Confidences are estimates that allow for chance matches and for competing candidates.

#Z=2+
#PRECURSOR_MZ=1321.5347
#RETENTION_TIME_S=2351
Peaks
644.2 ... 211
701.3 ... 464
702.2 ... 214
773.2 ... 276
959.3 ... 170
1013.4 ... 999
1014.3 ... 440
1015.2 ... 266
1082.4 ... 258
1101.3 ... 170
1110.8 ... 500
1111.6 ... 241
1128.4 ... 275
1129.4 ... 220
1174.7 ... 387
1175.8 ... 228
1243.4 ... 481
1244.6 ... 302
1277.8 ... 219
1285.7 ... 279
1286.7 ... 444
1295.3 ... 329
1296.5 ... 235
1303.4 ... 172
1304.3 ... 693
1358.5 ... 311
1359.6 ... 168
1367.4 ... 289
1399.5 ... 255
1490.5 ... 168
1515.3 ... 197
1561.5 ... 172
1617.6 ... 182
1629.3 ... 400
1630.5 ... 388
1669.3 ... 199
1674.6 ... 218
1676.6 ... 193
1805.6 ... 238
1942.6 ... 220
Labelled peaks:
644.2	y(8)
701.3	y(9)
702.2	y(9) iso1
1013.4	y(13)
1014.3	y(13) iso1
1082.4	b(12)
1101.3	y(27)-H2O²⁺
1110.8	y(27)²⁺
1128.4	y(14)
1129.4	y(14) iso1
1174.7	y(28)²⁺
1243.4	y(15)
1244.6	y(15) iso1
1358.5	y(16)
1359.6	y(16) iso1
1399.5	b(15)
1617.6	y(19)
1629.3	b(17)
1630.5	b(17) iso1
1669.3	b(18)-NH3
1674.6	y(20)
1805.6	y(21)
Top hit: MYQGGAGGDMGGAMDDDGPSAGGASGAGPK [fairly confident, 90%]
Calculated monoisotopic mass: 2641.0479 Da | Explained intensity: 60% | Bond coverage: 12 of 29 | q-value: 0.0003 | Order not shown by the fragments: M1-Y2, G4-D9, A13-M14, G18-A21, G23-K30

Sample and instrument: Peptides were produced with trypsin as the protease. Fragmentation = CID. Expect fragment mass errors of up to 0.5 m/z.